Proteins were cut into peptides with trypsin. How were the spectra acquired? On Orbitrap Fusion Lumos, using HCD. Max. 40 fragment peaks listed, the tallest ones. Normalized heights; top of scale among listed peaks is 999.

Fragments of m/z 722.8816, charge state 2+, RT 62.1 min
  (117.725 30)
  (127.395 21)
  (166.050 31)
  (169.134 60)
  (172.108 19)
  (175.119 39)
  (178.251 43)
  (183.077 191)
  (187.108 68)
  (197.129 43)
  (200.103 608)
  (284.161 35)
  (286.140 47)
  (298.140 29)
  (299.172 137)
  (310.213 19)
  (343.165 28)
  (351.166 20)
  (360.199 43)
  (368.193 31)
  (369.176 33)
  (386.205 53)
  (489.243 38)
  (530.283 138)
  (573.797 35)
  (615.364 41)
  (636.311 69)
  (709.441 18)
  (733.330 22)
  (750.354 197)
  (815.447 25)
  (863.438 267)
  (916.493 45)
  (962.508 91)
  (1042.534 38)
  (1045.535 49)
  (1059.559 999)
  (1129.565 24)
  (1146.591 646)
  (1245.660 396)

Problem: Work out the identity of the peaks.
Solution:
m/z 169.134: internal PV-28
m/z 172.108: a2
m/z 175.119: y1
m/z 183.077: b2-17
m/z 187.108: internal VS
m/z 197.129: internal PV
m/z 200.103: b2
m/z 284.161: internal VSP
m/z 299.172: b3
m/z 310.213: internal PVL
m/z 360.199: y3
m/z 368.193: b4-18
m/z 369.176: b4-17
m/z 386.205: b4
m/z 489.243: y4
m/z 530.283: y9^2
m/z 573.797: y10^2
m/z 636.311: y5
m/z 733.330: y6-17
m/z 750.354: y6
m/z 863.438: y7
m/z 962.508: y8
m/z 1042.534: y9-17
m/z 1059.559: y9
m/z 1129.565: y10-17
m/z 1146.591: y10
m/z 1245.660: y11

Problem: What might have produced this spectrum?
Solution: AQVSPVLNFENAR
Assignment confidence: confident
Alternative assignments: none in contention
Another precursor seems to contribute: VADIETAEPIMVR/2 at m/z 722.38, with b3 286.140, y5 615.364, y7 815.447, y8 916.493, y9 1045.535